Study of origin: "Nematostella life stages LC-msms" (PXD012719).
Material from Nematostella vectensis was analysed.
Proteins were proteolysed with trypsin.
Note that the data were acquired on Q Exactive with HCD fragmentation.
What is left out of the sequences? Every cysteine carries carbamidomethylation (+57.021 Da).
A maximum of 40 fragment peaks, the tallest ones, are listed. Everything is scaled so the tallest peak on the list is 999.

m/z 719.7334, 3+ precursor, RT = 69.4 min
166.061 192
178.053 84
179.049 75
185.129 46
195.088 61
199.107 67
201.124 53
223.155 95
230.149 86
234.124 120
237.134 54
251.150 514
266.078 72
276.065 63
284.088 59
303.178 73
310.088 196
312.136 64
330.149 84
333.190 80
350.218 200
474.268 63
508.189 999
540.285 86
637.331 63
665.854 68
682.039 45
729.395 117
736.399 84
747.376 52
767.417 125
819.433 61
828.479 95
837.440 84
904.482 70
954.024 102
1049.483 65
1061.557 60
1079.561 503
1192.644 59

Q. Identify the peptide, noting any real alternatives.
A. {"IHVTADVTKIPTNPHTVWK": "secure"}

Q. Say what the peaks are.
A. y(2) (333.190), y(6) (767.417), y(9) (1079.561), y(9)(2+) (540.285), y(10) (1192.644), y(16)(2+) (904.482), y(17)(2+) (954.024), y(18)(3+) (682.039), b(2) (251.150), b(3) (350.218), b(6) (637.331), b(7) (736.399), b(8) (837.440), y(9)-18 (1061.557), b(8)-18 (819.433), b(9)-18(2+) (474.268), a(2) (223.155), internal-PT (199.107), internal-VT (201.124), internal-TK (230.149), internal-HV (237.134)